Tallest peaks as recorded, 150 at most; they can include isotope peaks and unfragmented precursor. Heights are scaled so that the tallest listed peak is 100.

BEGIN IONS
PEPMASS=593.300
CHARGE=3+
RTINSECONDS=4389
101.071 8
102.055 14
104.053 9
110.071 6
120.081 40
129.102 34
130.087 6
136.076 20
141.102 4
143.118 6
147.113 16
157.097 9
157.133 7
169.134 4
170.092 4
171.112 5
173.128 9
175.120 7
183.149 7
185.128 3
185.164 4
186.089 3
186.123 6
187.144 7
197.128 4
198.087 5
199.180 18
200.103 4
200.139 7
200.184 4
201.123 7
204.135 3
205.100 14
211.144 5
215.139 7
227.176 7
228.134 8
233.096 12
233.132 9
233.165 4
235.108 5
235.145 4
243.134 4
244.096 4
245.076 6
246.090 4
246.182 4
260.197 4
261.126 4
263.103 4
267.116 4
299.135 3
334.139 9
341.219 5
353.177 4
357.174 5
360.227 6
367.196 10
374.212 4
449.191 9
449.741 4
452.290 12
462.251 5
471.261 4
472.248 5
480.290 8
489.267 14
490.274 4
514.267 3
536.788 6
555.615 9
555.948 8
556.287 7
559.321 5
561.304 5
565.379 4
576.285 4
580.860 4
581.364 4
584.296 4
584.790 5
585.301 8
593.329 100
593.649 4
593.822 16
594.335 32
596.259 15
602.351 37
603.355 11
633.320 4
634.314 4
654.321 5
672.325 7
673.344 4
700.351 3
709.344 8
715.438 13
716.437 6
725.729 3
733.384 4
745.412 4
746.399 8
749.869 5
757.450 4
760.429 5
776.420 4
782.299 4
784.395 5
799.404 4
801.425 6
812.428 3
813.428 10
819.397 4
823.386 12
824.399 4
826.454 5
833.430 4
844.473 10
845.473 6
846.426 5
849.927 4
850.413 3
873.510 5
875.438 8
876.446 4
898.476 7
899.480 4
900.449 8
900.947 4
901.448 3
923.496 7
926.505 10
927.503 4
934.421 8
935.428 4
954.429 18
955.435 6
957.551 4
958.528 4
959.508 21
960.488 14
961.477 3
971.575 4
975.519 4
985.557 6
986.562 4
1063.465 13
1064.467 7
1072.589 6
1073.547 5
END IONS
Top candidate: AKGQEASFDEILENVK
Reliability: highly likely, 90%
Mods: none | Chemical formula: C77H124N20O28 | Calculated monoisotopic mass: 1776.8894 Da | Share of listed intensity explained: 28% | Cleavages seen: 12 of 15 | Observed mass: 1776.878 Da
Fragment matches:
  147.113 y1
  246.182 y2
  360.227 y3
  489.267 y4
  602.351 y5
  715.438 y6
  844.473 y7
  959.508 y8
  200.139 b2
  514.267 b5
  585.301 b6
  672.325 b7
  819.397 b8
  934.421 b9
  1063.465 b10
  129.102 y1-18
  130.087 y1-17
  471.261 y4-18
  472.248 y4-17
  826.454 y7-18
  120.081 b3-18^2
  654.321 b7-18
  357.174 internal LEN
  101.071 Q immonium
  102.055 E immonium
  490.274 y4 13C
  603.355 y5 13C
  716.437 y6 13C
  845.473 y7 13C
  935.428 b9 13C
  1064.467 b10 13C

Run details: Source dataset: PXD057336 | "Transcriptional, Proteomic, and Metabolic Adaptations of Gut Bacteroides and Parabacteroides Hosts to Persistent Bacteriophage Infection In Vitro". The proteins were cleaved with trypsin. Instrument = Orbitrap Exploris 480; fragmentation = HCD.